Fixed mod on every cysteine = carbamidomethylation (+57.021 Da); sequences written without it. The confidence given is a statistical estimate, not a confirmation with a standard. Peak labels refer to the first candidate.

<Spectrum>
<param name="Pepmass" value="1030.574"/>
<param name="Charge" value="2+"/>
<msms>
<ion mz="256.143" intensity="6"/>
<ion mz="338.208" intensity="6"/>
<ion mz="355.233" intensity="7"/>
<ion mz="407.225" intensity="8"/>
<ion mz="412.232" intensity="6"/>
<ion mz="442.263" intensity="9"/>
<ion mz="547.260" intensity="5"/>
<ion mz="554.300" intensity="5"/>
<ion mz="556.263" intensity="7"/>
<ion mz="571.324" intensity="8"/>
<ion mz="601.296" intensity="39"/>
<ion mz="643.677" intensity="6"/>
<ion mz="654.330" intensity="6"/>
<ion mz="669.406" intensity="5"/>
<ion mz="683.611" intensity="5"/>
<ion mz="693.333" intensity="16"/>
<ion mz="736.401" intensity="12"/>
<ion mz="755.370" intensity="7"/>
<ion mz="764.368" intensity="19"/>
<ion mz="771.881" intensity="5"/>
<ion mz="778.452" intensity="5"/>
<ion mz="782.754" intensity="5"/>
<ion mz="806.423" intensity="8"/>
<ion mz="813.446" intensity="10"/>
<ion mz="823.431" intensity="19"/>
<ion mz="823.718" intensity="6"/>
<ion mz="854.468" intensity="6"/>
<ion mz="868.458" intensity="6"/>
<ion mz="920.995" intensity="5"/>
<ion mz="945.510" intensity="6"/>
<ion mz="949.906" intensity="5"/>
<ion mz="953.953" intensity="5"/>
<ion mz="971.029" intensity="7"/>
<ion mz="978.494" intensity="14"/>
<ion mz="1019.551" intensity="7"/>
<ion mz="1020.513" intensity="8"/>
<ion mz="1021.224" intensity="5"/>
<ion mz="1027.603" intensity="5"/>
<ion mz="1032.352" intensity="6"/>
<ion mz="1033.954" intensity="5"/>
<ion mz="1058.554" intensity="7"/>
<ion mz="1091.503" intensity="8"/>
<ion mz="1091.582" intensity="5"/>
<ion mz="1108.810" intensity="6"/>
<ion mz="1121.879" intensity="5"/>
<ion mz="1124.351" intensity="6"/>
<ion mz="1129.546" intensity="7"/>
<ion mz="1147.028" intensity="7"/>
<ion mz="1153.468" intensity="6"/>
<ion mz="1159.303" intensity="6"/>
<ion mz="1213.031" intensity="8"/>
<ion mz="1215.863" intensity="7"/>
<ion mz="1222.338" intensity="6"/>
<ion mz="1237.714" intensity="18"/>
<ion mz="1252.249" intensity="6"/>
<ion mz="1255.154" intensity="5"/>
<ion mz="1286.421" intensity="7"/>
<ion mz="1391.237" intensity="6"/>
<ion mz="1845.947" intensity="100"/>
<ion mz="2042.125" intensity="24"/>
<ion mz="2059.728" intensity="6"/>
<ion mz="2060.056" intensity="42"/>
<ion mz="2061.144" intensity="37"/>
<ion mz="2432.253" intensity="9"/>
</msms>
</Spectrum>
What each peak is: none
Matches: no reliable match
Observed mass: 2059.133 Da

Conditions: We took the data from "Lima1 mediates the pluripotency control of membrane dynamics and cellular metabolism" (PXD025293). Sampled organism(s): Mus musculus. Recorded for this sample: treatment: proximity-dependent biotinylation of Lima1 interactors; extract: anti-biotin antibody enrichment of biotinylated peptides. The proteins were cleaved with trypsin. Spectrometer: timsTOF Pro. Multiply charged fragments may be listed at their singly charged m/z, since the data were charge-deconvoluted.